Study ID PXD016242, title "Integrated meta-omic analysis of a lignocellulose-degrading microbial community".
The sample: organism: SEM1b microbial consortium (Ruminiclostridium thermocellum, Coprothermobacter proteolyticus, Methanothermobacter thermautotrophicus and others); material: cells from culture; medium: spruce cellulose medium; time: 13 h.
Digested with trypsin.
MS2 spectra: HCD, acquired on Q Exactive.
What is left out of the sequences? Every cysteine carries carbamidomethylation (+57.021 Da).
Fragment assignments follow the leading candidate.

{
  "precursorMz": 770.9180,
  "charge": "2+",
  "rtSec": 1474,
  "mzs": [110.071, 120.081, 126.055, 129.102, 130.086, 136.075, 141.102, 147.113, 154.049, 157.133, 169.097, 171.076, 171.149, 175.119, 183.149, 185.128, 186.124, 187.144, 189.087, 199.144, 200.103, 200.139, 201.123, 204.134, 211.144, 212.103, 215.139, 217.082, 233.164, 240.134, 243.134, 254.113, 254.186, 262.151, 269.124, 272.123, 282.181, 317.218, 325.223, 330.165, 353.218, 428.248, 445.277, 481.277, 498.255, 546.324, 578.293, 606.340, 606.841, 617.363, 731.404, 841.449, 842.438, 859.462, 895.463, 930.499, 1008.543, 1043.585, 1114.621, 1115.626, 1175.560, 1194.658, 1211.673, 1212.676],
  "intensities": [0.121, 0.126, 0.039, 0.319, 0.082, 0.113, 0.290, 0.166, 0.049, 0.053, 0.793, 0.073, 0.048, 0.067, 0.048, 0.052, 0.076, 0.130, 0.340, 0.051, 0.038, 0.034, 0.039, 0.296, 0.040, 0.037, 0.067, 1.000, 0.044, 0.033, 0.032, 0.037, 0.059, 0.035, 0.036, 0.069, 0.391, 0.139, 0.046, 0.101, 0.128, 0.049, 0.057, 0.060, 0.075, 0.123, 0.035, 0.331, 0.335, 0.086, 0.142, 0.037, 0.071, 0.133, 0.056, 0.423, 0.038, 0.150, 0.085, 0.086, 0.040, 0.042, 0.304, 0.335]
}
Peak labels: 147.113 y1, 204.134 y2, 317.218 y3, 445.277 y4, 546.324 y5, 617.363 y6, 731.404 y7, 859.462 y8, 930.499 y9, 1043.585 y10, 1114.621 y11, 1211.673 y12, 606.340 y12++, 217.082 b2, 330.165 b3, 498.255 b5, 129.102 y1-H2O, 130.086 y1-NH3, 186.124 y2-H2O, 428.248 y4-NH3, 841.449 y8-H2O, 842.438 y8-NH3, 189.087 a2, 141.102 PA-CO internal, 157.133 AI-CO internal, 169.097 PA internal, 183.149 IP-CO internal, 185.128 AI internal, 200.103 AQ internal, 211.144 IP internal, 215.139 EI-CO internal, 243.134 EI internal, 282.181 IPA internal, 353.218 PAIA internal, 481.277 PAIAQ internal, 606.841 y12++ iso1, 1115.626 y11 iso1, 1212.676 y12 iso1
Peptide: SEIPAIAQNATQLGK - firm
PTMs: none
Chemical formula: C66H113N19O23
Calculated mass: 1539.8257 Da
Mass error: -2.7 ppm
Intensity explained: 83%
Backbone bonds with an ion: 13 of 14
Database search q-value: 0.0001
Species: Coprothermobacter proteolyticus
Measured neutral mass: 1539.821 Da